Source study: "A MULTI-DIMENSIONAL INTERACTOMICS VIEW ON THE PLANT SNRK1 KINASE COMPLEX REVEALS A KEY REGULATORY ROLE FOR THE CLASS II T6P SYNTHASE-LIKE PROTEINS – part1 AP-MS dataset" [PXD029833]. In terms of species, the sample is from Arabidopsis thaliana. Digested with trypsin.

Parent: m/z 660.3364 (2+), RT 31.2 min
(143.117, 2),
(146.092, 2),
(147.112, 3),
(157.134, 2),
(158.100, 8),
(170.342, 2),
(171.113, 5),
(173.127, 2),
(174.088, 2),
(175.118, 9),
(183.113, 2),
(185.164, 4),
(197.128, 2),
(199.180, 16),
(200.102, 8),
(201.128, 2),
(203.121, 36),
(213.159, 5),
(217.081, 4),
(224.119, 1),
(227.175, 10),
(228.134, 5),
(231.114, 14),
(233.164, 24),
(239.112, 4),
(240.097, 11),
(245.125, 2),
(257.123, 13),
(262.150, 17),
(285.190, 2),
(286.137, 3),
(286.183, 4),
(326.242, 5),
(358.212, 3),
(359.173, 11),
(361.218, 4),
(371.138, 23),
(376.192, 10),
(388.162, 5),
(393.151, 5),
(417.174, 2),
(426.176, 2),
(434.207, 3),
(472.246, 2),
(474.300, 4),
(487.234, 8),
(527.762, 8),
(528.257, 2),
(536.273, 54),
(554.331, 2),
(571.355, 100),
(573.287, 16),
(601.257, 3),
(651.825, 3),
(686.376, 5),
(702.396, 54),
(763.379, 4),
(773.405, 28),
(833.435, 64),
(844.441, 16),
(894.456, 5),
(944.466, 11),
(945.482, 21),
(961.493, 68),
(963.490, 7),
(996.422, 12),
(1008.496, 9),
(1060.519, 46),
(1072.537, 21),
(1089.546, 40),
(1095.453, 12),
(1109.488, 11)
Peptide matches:
* MVQQMMPLVSR, high
Mods: none | Elemental formula: C55H98N16O15S3 | Calculated mass: 1318.6560 Da | Error: +1.7 ppm | Bonds covered: 9 of 10 | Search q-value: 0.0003 | Precursor neutral mass: 1318.658 Da
Labelled peaks: y1 at 175.118; y2 at 262.150; y3 at 361.218; y4 at 474.300; y5 at 571.355; y5^2+ at 286.183; y6 at 702.396; y7 at 833.435; y8 at 961.493; y9 at 1089.546; b2 at 231.114; b3 at 359.173; b4 at 487.234; y2-17 at 245.125; y5-17 at 554.331; y8-17 at 944.466; y8-18^2+ at 472.246; y9-17 at 1072.537; y9-18^2+ at 536.273; a2 at 203.121; precursor-17^2+ at 651.825; int LV-28 at 185.164; int LV at 213.159; int VQ at 228.134; int QQ at 257.123; int QQM at 388.162